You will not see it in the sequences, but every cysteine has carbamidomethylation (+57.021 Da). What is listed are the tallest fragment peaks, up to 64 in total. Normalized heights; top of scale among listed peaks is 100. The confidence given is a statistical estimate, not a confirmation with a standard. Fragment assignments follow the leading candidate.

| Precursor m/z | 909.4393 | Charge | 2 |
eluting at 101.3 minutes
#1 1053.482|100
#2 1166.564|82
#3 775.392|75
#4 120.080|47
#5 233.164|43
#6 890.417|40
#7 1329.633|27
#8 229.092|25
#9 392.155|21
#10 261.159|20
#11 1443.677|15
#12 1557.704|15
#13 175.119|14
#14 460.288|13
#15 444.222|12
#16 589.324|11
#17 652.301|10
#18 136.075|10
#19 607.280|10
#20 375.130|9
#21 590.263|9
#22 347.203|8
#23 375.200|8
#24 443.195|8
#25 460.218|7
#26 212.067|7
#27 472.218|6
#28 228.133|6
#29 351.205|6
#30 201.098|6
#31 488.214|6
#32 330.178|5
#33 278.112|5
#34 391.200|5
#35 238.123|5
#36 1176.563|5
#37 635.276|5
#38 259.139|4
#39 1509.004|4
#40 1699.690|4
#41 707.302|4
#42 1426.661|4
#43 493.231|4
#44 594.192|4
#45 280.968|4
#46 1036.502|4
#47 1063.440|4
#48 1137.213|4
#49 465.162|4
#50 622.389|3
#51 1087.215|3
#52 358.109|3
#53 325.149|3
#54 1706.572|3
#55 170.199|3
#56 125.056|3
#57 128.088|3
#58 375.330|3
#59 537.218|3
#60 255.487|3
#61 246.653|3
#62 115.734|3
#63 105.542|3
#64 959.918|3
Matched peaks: 175.12 is y1, 347.20 is y3, 460.29 is y4, 589.32 is y5, 775.39 is y7, 890.42 is y8, 1053.48 is y9, 1166.56 is y10, 1329.63 is y11, 1443.68 is y12, 1557.70 is y13, 261.16 is b2, 375.20 is b3, 652.30 is b5, 259.14 is y2-NH3, 330.18 is y3-NH3, 1426.66 is y12-NH3, 472.22 is b4-NH3, 635.28 is b5-NH3, 233.16 is a2, 201.10 is int. NN-CO, 228.13 is int. LN, 229.09 is int. NN, 278.11 is int. NY, 392.16 is int. NNY, 465.16 is int. YDGE, 120.08 is Imm-F, 136.08 is Imm-Y
Peptide: FLNNYLYDGEEIATR [0.99]
Mods: none; Calculated monoisotopic mass: 1816.8632 Da; Intensity explained: 79%; Bond coverage: 11 of 14; From protein: Bile salt-activated lipase (CEL, P19835); Position in protein: 139-153; Order not fixed by the main ion series: F1-L2, G9-E10, A13-T14

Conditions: Biological source: Homo sapiens. Precursors were fragmented using HCD.